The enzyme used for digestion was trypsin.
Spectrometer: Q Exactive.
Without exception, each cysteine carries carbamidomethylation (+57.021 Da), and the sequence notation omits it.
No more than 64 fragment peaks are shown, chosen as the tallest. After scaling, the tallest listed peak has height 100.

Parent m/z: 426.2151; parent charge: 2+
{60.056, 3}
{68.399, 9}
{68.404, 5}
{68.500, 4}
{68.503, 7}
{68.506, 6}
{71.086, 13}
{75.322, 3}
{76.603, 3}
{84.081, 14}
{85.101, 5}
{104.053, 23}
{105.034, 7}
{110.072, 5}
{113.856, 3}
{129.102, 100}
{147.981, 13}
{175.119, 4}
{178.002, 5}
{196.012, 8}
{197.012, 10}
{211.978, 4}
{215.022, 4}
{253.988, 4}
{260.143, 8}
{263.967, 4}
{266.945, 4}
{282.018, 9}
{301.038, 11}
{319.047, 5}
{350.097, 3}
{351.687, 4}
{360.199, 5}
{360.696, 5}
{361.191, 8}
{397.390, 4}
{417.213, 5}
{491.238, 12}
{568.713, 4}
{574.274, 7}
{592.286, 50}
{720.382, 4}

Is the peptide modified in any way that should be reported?
Modifications to report: none.

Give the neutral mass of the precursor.
M = (m/z − 1.00728) × 2 = 850.416 Da.

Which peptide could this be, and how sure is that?
MKTMQGR
Confidence: near certain

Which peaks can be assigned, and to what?
84.081: imm K-NH3
104.053: imm M
175.119: y1
260.143: b2
351.687: y6-H2O++
360.199: y3
360.696: y6++
361.191: b3
417.213: parent-H2O++
491.238: y4
574.274: y5-H2O
592.286: y5
720.382: y6

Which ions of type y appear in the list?
y1, y3, y4, y5 and y6.

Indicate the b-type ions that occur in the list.
b2 and b3.

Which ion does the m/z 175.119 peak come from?
m/z: 175.119 | Ion: y1 | Description: the last residue (R), charge 1+

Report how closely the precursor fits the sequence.
The calculated m/z equals 426.2149; accordingly, the error equals +0.4 ppm.